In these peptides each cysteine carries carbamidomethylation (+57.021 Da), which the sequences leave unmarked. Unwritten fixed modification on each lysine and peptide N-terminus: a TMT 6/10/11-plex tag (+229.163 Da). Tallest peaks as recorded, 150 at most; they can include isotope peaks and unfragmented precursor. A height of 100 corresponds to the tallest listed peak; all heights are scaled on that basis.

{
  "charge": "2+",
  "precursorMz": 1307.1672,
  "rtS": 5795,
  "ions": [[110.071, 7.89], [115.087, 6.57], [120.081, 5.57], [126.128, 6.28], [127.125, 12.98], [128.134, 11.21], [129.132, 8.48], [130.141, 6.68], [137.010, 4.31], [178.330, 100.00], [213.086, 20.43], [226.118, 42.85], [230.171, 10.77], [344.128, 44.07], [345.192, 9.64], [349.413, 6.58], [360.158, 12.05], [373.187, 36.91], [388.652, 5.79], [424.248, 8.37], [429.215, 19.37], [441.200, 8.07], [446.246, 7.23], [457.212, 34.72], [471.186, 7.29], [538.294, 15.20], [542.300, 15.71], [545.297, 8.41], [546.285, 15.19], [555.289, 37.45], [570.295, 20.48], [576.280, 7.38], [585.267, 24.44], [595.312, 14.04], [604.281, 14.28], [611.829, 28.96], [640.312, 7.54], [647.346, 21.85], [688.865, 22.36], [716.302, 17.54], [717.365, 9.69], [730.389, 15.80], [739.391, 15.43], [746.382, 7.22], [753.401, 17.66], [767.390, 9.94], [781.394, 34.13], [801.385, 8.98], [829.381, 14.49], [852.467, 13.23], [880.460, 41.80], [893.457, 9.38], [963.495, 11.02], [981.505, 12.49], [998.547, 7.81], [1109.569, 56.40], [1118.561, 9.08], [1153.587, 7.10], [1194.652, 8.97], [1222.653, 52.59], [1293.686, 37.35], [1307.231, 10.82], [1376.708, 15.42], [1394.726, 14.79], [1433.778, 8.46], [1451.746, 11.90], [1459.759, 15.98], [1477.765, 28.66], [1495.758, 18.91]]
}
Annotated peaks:
y_7 746.382
y_8 +F 893.457
y_10 +PQ 1118.561
b_2 +GH 424.248
b_3 +N 538.294
b_4 +G 595.312
b_5 +W 781.394
b_6 +V 880.460
b_7 +T 981.505
b_8 +Q 1109.569
b_9 +I 1222.653
b_10 +A 1293.686
b_11 +T 1394.726
b_12 +T 1495.758
b_7-H2O 963.495
b_11-H2O 1376.708
b_11-H2O 2+ 688.865
b_12-H2O 1477.765
b_12-H2O 2+ 739.391
b_19-H2O 2+ 1153.587
a_5 753.401
a_6 852.467
a_9 1194.652
int. PDM 344.128
int. DMI 360.158
int. PQF 373.187
int. PDMI 457.212
int. PDMIL 570.295
int. PQFPD 585.267
int. PQFPDM 716.302
immonium H 110.071
immonium F 120.081
tag ion 230.171
tag reporter 126.128
tag reporter 127.125
tag reporter 128.134
tag reporter 129.132
tag reporter 130.141
Peptide call: GHNGWVTQIATTPQFPDMILSA (confident, 99%)
Chemical formula: C115[13C]4H182N29[15N]O34S | Intensity explained: 59% | Cleavages seen: 13 of 21 | Source protein: Small ribosomal subunit protein RACK1 (RACK1, P63244) | Taxon: Homo sapiens | Stretches of unproven order: G1-H2, P13-Q14, P16-A22

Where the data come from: Species sampled: Homo sapiens. Protein cleavage by trypsin. Instrument: Orbitrap Fusion Lumos, HCD.